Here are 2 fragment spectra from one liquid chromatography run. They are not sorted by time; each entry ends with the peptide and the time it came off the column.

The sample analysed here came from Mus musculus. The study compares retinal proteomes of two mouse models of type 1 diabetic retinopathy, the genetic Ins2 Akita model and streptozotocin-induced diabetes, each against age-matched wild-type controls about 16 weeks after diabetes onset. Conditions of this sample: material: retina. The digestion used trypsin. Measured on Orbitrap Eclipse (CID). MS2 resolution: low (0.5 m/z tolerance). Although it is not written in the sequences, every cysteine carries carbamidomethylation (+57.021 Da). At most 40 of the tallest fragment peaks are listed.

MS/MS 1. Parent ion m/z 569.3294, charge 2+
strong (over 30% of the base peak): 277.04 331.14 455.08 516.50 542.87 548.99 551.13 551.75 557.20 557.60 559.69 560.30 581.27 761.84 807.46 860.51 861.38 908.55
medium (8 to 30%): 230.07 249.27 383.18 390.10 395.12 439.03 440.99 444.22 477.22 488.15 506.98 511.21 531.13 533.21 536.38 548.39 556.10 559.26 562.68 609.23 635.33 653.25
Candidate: VVPVADIITPN (prob. 99%)
Explained peaks:
ion	m/z
y2	230.07
y3	331.14
b4	395.12
y4	444.22
y5	557.20
precursor-H2O^2+	560.30
b6	581.27
b8	807.46
b9	908.55
Retention time: 50.4 min

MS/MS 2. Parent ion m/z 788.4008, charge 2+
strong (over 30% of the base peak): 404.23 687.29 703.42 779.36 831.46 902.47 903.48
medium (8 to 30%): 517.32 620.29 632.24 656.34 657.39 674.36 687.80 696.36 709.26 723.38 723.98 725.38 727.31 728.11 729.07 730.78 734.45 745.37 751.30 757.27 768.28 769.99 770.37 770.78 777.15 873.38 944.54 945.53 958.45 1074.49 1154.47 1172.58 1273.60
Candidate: AMTGGDVLQWITQR (prob. 99%)
Explained peaks:
ion	m/z
y3	404.23
y4	517.32
b7	632.24
y12^2+	687.29
y5	703.42
b8-H2O	727.31
b8	745.37
precursor-H2O^2+	779.36
y6	831.46
b9	873.38
y7	944.54
y7 iso1	945.53
b11	1172.58
b12	1273.60
Retention time: 55.7 min